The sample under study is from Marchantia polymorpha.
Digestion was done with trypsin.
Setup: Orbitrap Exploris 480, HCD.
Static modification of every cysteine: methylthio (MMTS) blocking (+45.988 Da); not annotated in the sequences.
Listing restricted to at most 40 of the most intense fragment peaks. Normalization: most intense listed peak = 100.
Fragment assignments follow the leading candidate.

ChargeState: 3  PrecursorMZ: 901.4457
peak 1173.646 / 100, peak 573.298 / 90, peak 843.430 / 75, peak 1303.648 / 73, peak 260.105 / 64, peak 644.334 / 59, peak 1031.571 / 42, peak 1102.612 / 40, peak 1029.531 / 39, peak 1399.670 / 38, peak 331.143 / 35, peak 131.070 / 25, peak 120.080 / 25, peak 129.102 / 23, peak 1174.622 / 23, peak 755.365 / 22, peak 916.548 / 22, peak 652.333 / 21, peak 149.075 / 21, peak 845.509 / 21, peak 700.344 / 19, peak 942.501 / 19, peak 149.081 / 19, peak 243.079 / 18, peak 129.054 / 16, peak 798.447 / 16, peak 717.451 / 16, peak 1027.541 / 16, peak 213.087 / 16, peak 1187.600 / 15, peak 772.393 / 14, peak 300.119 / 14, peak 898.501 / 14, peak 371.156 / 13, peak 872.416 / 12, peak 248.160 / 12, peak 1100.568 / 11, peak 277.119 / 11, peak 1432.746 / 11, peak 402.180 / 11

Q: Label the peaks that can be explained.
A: 573.298 (y6); 644.334 (y7 +A); 772.393 (y8 +Q); 843.430 (y9 +A); 942.501 (y10 +V); 1029.531 (y11 +S); 1100.568 (y12 +A); 1187.600 (y13 +S); 1399.670 (y15 +PD); 700.344 (y15^2); 129.102 (b2^2 +KK); 898.501 (b9); 1027.541 (b10 +E); 1303.648 (b12 +FE); 652.333 (b12^2); 755.365 (y8-NH3); 213.087 (internal PD); 277.119 (internal EF); 300.119 (internal PDS); 371.156 (internal PDSA); 120.080 (immonium F)

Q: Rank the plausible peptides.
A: KKPTSAAVDEFEPDSASVAQAPSGNAK
Match probability: 0.99

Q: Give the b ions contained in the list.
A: b2, b9, b10 and b12.